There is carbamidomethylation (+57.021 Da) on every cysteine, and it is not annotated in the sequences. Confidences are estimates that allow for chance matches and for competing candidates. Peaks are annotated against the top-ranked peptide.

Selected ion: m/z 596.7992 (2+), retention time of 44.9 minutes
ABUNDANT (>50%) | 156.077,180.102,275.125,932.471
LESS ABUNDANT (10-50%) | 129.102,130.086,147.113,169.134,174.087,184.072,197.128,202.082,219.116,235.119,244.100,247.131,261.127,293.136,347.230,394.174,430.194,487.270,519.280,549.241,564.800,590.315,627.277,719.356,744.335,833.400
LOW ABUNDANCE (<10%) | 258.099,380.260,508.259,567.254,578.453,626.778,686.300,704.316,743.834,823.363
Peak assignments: 147.113 y1; 347.230 y3; 519.280 y5; 590.315 y6; 719.356 y7; 833.400 y8; 932.471 y9; 261.127 b2; 129.102 y1-H2O; 130.086 y1-NH3; 197.128 b2-CH4SO; 564.800 parent-CH4SO++
Rank 1: LM(ox)VNEAGDSLK
Confidence in the match: 0.99
Theoretical neutral mass: 1191.5805 Da
Precursor mass error: +2.8 ppm
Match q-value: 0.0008
From protein: Brain tumor protein-like (LOC113508404, A0A7E5X1Z5)
Location: 61-71
Observed mass: 1191.584 Da
Residues the ladder does not order: L1-M2, G7-D8, S9-L10

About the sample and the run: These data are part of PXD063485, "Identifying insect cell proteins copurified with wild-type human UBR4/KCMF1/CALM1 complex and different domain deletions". The analysed material came from Trichoplusia ni. Sample details: strain: High Five cells; material: purified recombinant human UBR4/KCMF1/CALM1 complex with copurified insect proteins; extract: HisTrap affinity and size-exclusion purification. The proteins underwent trypsin digestion. Instrument: Orbitrap Exploris 480 (fragmentation by HCD).